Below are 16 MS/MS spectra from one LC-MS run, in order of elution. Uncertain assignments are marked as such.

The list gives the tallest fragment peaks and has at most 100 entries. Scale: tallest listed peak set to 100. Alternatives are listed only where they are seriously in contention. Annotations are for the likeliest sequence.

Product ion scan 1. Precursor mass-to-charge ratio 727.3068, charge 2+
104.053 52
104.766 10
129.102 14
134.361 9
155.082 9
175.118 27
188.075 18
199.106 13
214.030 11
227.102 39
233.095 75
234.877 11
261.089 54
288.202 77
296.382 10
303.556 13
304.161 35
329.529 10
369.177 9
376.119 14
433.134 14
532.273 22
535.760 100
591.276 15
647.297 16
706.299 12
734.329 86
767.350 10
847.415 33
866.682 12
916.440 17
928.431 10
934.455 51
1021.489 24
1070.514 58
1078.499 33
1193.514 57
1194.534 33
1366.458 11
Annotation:
mz,ion
175.118,y1 +R
288.202,y2 +L
532.273,y4 +ED
647.297,y5 +D
734.329,y6 +S
847.415,y7 +L
934.455,y8 +S
1078.499,y10 +GS
1193.514,y11 +N(+0.98)
261.089,b2 +ME
376.119,b3 +N(+0.98)
433.134,b4 +G
916.440,y8-H2O
233.095,a2
104.053,imm(M)
Peptide call: MEN(+0.98)GSSLSDEDLR (very strong)

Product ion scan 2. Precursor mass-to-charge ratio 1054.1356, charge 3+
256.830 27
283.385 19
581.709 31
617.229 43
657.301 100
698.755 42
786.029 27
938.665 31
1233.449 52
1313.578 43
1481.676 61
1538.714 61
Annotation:
mz,ion
657.301,y11++
1481.676,y13 +PA
1538.714,y14 +G
581.709,b10++
1233.449,b11 +A
617.229,b11++
698.755,b12++ +Y
Peptide call: NSMHVDM(+31.99)ADEAYLIGPAPSQQSYLSM(+15.99)EK (very weak); or NSM(+31.99)HVDMADEAYLIGPAPSQQSYLSM(+15.99)EK (very weak)
Positional isomers that this scan does not fully resolve.

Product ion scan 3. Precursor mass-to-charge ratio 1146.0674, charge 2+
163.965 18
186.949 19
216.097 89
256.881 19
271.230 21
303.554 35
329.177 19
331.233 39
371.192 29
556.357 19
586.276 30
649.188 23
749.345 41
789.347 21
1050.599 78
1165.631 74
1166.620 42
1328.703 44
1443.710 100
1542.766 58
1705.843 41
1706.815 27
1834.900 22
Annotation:
mz,ion
331.233,y3 +ALK
1050.599,y11
1165.631,y12 +N(+0.98)
1328.703,y13 +Y
1443.710,y14 +D
1542.766,y15 +V
1705.843,y16 +Y
1834.900,y17 +E
216.097,b2 +SQ
329.177,b3 +I
586.276,b5 +QE
749.345,b6 +Y
371.192,int(IQE)
Peptide call: SQIQEYVDYN(+0.98)GGAGVQHIALK (very strong)

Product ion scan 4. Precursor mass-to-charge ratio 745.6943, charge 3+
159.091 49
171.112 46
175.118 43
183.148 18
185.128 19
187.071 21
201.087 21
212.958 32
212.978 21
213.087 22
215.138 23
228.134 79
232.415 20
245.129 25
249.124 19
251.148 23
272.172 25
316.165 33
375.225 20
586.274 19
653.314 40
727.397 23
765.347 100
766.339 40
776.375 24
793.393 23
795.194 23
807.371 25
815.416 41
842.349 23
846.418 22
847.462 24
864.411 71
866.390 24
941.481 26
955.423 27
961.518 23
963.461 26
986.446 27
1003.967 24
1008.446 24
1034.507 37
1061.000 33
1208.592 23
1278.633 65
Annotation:
mz,ion
375.225,y3 +EVK
765.347,y7
864.411,y8 +V
1034.507,y10 +AV
1278.633,y12 +PF
793.393,y15++ +GHL
228.134,b2 +IN
842.349,b8
955.423,b9 +L
846.418,y8-H2O
316.165,int(PFA)
Peptide call: INASM(+15.99)N(+0.98)GHLPFAVVGSMDEVK at M+2 (strong)

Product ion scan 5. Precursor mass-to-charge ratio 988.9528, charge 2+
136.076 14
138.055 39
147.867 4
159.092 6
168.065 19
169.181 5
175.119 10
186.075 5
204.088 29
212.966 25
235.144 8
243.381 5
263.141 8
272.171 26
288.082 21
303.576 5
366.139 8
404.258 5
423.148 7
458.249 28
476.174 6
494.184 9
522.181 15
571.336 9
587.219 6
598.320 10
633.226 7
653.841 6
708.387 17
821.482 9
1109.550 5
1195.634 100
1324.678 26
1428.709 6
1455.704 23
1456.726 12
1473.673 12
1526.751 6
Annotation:
mz,ion
175.119,y1 +R
272.171,y2 +P
458.249,y3 +W
571.336,y4 +I
708.387,y5 +H
821.482,y6 +L
1195.634,y9 +PNY
598.320,y9++
1324.678,y10 +E
1455.704,y11 +M
1526.751,y12 +A
288.082,b3 +N(+0.98)GD
522.181,b5 +YA
653.841,y10-H2O++
494.184,a5
136.076,imm(Y)
159.092,imm(W)
Peptide call: N(+0.98)GDYAMEPNYLHIWPR (strong)

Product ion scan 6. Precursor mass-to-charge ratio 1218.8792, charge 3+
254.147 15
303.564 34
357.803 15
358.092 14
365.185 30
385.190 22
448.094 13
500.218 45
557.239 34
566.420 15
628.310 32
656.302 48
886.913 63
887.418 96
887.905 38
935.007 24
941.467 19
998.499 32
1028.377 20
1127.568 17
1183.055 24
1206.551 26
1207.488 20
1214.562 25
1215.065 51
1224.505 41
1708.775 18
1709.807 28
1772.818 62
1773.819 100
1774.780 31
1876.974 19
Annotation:
mz,ion
365.185,y3 +M(+15.99)AK
941.467,y9
998.499,y10 +G
1772.818,y17
886.913,y17++
1214.562,y24++
1028.377,b8
1224.505,b10 +PV
1207.488,b10-NH3
254.147,int(VPG)
385.190,int(PGVM)
500.218,int(PGVMD)
557.239,int(PGVMDG)
887.418,y17++ M+1
1215.065,y24++ M+1
1773.819,y17 M+1
Peptide call: C(+71.04)WSSDTYNPVPGVMDGVPSANNYQGGFGTTLM(+15.99)AK at M+3 (weak)

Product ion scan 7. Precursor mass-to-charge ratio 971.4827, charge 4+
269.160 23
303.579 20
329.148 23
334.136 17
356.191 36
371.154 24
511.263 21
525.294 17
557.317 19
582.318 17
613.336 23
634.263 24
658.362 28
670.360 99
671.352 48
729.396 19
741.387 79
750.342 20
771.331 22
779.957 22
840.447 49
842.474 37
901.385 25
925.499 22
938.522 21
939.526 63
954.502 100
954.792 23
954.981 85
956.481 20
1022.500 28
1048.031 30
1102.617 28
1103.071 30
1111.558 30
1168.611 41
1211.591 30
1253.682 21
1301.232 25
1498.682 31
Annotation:
mz,ion
269.160,y2 +HL
356.191,y3 +S
613.336,y6 +GSL
670.360,y7 +G
741.387,y8 +A
840.447,y9 +V
939.526,y10 +V
525.294,b5
1168.611,b11
Peptide call: IGKPEEC(+71.04)AGIVSFLC(+71.04)SEDASYITGETVVVAGGSLSHL at M+2 (strong)

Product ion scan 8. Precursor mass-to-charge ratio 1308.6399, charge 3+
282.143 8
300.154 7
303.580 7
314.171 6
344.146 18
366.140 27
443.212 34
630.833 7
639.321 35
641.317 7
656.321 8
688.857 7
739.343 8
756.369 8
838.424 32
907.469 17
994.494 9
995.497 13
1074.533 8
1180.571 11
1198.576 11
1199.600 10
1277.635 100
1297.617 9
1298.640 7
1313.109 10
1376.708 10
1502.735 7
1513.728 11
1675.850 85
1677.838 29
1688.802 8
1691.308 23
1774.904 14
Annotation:
mz,ion
907.469,y7
994.494,y8 +S
1180.571,y9 +W
1277.635,y10 +P
639.321,y10++
1376.708,y11 +V
688.857,y11++
1675.850,y14 +PTT
838.424,y14++
1774.904,y15 +V
1313.109,y22++
443.212,b4
656.321,b7 +VGG
1198.576,b11
1297.617,b12 +V
282.143,int(GLE-H2O)
300.154,int(GLE)
344.146,int(DLD)
995.497,y8 M+1
Peptide call: VDLDVGGLENWVWAEDMAFVPTTVPWSPEHQIQR at M+2 (strong); or VDLDVGGLEN(+0.98)WVWAEDMAFVPTTVPWSPEHQIQR at M+1 (very weak)
A deamidated peptide is hard to tell from a heavier isotope of the unmodified one.

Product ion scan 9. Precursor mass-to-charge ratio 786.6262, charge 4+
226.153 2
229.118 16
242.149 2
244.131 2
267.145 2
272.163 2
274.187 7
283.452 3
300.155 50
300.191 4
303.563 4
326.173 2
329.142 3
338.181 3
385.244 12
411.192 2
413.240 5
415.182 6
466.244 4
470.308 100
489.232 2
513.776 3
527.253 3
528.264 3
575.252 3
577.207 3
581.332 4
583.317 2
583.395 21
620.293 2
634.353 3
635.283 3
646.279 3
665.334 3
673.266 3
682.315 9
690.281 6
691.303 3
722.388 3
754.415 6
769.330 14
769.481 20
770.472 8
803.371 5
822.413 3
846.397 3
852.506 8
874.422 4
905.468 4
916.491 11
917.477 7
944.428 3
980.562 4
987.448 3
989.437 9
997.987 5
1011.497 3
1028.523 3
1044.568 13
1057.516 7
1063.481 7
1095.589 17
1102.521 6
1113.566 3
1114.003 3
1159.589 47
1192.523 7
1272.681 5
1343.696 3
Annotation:
mz,ion
338.181,y2 +YR
466.244,y3 +Q
682.315,y5 +SE
1063.481,y8 +FFS
1192.523,y9 +E
822.413,y13++
1057.516,y18++
905.468,y15-H2O++
Peptide call: WFYC(+71.04)EDLGTQLAPIIQEFFSSEQYR at M+2 (weak)

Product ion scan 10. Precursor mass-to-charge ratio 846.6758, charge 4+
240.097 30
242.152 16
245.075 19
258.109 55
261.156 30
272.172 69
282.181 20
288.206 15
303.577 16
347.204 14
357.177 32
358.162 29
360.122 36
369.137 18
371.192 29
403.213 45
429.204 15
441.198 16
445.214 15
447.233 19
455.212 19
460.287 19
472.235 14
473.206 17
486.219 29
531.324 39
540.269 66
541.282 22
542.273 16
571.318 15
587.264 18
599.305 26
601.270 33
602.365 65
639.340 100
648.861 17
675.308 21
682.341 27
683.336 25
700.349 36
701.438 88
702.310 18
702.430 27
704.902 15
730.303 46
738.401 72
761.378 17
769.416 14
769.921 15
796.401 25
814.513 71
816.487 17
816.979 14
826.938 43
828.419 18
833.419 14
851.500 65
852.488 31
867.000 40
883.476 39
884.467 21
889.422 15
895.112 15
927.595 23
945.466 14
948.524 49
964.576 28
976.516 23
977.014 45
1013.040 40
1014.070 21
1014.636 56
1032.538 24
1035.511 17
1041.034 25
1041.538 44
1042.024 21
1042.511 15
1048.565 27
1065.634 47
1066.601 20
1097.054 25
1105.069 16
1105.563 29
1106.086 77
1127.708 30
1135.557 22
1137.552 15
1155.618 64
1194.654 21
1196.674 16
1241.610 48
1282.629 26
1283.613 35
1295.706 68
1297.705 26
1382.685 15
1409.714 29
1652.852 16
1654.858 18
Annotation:
mz,ion
272.172,y2 +PR
403.213,y3 +M
540.269,y4 +H
639.340,y5 +V
738.401,y6 +V
851.500,y7 +L
964.576,y8 +L
1065.634,y9 +T
1194.654,y10 +E
1295.706,y11 +T
704.902,y12++ +L
769.416,y13++ +E
1652.852,y14 +D
826.938,y14++
883.476,y15++ +L
976.516,y16++ +W
1041.034,y17++ +E
1105.069,y18++ +Q
357.177,b3 +VEQ
486.219,b4 +E
599.305,b5 +L
700.349,b6 +T
1032.538,y17-NH3++
1382.685,y23-H2O++
682.341,b6-H2O
683.336,b6-NH3
358.162,int(LDE)
360.122,int(PDM(+15.99))
371.192,int(QEL)
473.206,int(PDM(+15.99)L)
730.303,int(PDM(+15.99)LQE)
769.921,y13++ M+1
977.014,y16++ M+1
1041.538,y17++ M+1
1105.563,y18++ M+1
Peptide call: VEQELTPDM(+15.99)LQEWLDELTETLLVVHMPR at M+3 (strong)

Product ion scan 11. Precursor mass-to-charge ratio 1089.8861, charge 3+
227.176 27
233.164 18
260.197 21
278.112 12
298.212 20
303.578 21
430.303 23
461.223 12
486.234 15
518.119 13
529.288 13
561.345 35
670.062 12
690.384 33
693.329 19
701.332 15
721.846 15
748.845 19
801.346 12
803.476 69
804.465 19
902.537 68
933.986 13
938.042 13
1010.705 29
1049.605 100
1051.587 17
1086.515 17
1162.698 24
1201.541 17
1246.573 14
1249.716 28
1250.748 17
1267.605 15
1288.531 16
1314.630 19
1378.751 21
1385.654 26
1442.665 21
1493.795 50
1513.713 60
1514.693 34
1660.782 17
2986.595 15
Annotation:
mz,ion
260.197,y2 +LK
430.303,y4 +GL
561.345,y5 +M
690.384,y6 +E
803.476,y7 +I
902.537,y8 +V
1049.605,y9 +F
1162.698,y10 +L
1249.716,y11 +S
1378.751,y12 +E
1493.795,y13 +D
227.176,b2 +IL
298.212,b3 +A
1086.515,b9
1314.630,b11 +NN
1385.654,b12 +A
693.329,b12++
1442.665,b13 +G
721.846,b13++
1513.713,b14 +A
1660.782,b15 +F
748.845,b14-NH3++
278.112,int(YN)
Peptide call: ILALDMEHYNNAGAFLDESLFVIEMGLLK at M+1 (very strong)

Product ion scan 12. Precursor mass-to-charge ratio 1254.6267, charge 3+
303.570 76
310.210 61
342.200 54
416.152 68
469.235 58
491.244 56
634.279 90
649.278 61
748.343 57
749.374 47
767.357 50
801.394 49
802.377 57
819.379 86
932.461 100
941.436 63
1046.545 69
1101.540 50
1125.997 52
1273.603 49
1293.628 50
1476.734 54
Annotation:
mz,ion
634.279,y6
649.278,b6
748.343,b7 +V
819.379,b8 +A
932.461,b9 +L
310.210,int(PVI)
342.200,int(IID)
416.152,int(DGGW)
Peptide call: FATAEEVALLC(+71.04)VYLASDESAYITGNPVIIDGGWSL at M+3 (weak)

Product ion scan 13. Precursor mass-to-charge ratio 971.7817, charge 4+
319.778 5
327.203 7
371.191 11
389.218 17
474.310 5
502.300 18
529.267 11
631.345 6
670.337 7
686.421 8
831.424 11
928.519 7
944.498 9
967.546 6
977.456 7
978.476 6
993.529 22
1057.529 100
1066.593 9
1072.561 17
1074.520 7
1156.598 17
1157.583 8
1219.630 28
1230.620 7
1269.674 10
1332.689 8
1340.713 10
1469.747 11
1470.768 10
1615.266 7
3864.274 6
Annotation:
mz,ion
1057.529,y9
529.267,y9++
1156.598,y10 +V
1269.674,y11 +L
1340.713,y12 +A
1469.747,y13 +E
389.218,b3 +LQF
502.300,b4 +I
686.421,b6 +LA
944.498,b8 +EE
1072.561,b9 +Q
1219.630,b10 +F
993.529,y9-CH4SO
371.191,int(LEQ)
Peptide call: LQFILAEEQFILSQVALLEQVEALVPM(+15.99)LDSTHIK at M+2 (moderate)

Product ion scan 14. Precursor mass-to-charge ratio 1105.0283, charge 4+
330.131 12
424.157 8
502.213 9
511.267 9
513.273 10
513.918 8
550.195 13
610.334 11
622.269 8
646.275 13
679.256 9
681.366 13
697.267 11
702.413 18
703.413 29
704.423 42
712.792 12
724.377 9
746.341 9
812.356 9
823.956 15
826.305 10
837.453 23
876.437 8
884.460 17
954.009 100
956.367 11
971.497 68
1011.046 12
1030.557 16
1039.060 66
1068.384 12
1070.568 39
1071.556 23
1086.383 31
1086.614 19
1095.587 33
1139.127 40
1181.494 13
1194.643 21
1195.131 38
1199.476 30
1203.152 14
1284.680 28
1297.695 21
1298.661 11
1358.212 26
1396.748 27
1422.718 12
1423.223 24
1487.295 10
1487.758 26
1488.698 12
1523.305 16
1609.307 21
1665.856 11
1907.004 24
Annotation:
mz,ion
513.273,y5
884.460,y9
971.497,y10 +S
1070.568,y11 +V
1297.695,y13 +NI
1396.748,y14 +V
823.956,y16++ +HI
1907.004,y18 +PY
954.009,y18++
1039.060,y20++ +GI
1095.587,y21++ +L
1139.127,y22++ +S
1203.152,y23++ +Q
1284.680,y24++ +Y
1358.212,y25++ +F
1422.718,y26++ +E
550.195,b4
697.267,b5 +F
826.305,b6 +E
1086.383,b8 +EM
1199.476,b9 +I
1030.557,y20-NH3++
1086.614,y21-H2O++
1194.643,y23-NH3++
679.256,b5-H2O
1068.384,b8-H2O
330.131,int(AEE)
511.267,int(IPYH)
610.334,int(PYHIV)
724.377,int(PYHIVN)
1423.223,y26++ M+1
Peptide call: SWEM(+15.99)FEEMIATAEEFYQSLGIPYHIVNIVSGSLNHAASK at M+2 (strong); or SW(+15.99)EMFEEMIATAEEFYQSLGIPYHIVNIVSGSLNHAASK at M+2 (very weak)
Positional isomers that this scan does not fully resolve.

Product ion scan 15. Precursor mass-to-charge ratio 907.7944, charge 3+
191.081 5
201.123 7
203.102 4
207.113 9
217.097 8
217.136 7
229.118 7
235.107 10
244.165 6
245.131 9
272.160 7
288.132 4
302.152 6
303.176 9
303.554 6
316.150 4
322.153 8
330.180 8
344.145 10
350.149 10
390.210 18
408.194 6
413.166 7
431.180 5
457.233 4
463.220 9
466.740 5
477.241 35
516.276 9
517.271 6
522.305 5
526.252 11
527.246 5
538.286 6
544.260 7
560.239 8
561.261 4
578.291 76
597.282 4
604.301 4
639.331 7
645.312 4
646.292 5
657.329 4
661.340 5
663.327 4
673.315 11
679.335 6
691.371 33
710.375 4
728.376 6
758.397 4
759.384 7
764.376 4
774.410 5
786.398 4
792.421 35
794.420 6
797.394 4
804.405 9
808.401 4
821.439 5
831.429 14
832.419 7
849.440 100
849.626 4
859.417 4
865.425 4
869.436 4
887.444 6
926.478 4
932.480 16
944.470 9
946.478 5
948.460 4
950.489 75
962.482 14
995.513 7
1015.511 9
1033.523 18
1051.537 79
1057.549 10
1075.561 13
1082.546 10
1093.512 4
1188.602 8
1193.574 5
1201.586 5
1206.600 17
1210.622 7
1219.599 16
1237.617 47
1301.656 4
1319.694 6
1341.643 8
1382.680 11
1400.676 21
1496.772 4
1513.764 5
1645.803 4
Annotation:
mz,ion
303.176,y2 +QR
390.210,y3 +S
477.241,y4 +S
578.291,y5 +T
691.371,y6 +I
792.421,y7 +T
849.440,y8 +G
950.489,y9 +T
1051.537,y10 +T
1237.617,y11 +W
1400.676,y12 +Y
1513.764,y13 +L
235.107,b2 +FS
463.220,b4 +LD
804.405,b7 +DLL
962.482,b9 +TG
1075.561,b10 +I
1206.600,b11 +M
1319.694,b12 +L
561.261,y5-NH3
774.410,y7-H2O
831.429,y8-H2O
832.419,y8-NH3
932.480,y9-H2O
466.740,y9-H2O++
1033.523,y10-H2O
517.271,y10-H2O++
1219.599,y11-H2O
1382.680,y12-H2O
217.097,b2-H2O
330.180,b3-H2O
560.239,b5-H2O
673.315,b6-H2O
786.398,b7-H2O
887.444,b8-H2O
944.470,b9-H2O
1057.549,b10-H2O
1188.602,b11-H2O
207.113,a2
201.123,int(SL)
203.102,int(TT)
217.136,int(IM-CO)
229.118,int(LD)
245.131,int(IM)
272.160,int(LTG)
288.132,int(WT)
302.152,int(GIM)
316.150,int(SLD)
322.153,int(YW-CO)
344.145,int(LDD)
350.149,int(YW)
408.194,int(MLY)
431.180,int(SLDD)
Peptide call: FSLDDLLTGIMLYWTTGTITSSQR at M+2 (very strong)

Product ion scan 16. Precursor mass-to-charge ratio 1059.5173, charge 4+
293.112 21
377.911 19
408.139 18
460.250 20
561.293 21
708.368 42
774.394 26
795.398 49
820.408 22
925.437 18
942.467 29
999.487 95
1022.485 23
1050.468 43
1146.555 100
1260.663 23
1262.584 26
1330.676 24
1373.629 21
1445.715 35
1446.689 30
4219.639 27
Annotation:
mz,ion
460.250,y4
561.293,y5 +T
708.368,y6 +F
795.398,y7 +S
942.467,y8 +F
999.487,y9 +G
1146.555,y10 +F
1330.676,y12 +AI
1445.715,y13 +D
1050.468,b9
925.437,y8-NH3
293.112,int(YE)
Peptide call: MDIPFLGEM(+15.99)PPEPMLIDELYELVVDAIFGFSFTGEVR at M+2 (moderate); or M(+15.99)DIPFLGEMPPEPMLIDELYELVVDAIFGFSFTGEVR at M+2 (very weak)
Positional isomers that this scan does not fully resolve.

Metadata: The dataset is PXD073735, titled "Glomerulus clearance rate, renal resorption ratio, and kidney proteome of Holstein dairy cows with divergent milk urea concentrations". Sample: Bos taurus. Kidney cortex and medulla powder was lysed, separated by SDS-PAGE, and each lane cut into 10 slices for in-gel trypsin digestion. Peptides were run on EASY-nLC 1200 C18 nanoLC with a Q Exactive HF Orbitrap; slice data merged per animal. Recorded for this sample: strain: German Holstein; material: kidney cortex and medulla; medium: total mixed ration, 15% crude protein. Cleavage enzyme: trypsin. Source instrument: Q Exactive HF.